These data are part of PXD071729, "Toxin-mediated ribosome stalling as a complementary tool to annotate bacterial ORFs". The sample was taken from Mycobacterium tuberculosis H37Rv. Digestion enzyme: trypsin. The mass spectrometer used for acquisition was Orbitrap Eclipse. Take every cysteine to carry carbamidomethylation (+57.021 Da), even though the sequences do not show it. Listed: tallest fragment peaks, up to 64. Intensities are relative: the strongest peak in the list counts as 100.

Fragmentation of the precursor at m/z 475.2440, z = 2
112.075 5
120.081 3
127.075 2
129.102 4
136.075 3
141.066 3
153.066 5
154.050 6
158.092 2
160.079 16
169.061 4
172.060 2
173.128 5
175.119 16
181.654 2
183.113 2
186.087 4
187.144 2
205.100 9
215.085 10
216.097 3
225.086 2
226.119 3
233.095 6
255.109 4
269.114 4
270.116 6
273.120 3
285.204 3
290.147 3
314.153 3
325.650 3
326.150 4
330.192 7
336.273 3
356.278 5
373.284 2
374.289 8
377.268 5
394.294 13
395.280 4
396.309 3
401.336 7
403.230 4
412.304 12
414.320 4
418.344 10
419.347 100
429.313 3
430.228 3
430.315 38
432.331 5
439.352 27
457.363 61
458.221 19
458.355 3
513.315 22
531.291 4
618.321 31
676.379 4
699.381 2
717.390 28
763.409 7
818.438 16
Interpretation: MTVSQIDR (confidence 0.99)
Molecular formula: C38H68N12O14S; Calculated monoisotopic mass: 948.4699 Da; Explained intensity: 22%; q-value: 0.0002; From protein: Probable conserved ATP-binding protein ABC transporter (Rv3197, O53343); Organism: Mycobacterium tuberculosis; Measured neutral mass: 948.473 Da; Order not fixed by the main ion series: none
Fragment annotation:
618.32 → y5
717.39 → y6
175.12 → y1
818.44 → y7
215.09 → b2-H2O
205.10 → a2
233.10 → b2
531.29 → y4
403.23 → y3
273.12 → y2-NH3
314.15 → b3-H2O
290.15 → y2
158.09 → y1-NH3
699.38 → y6-H2O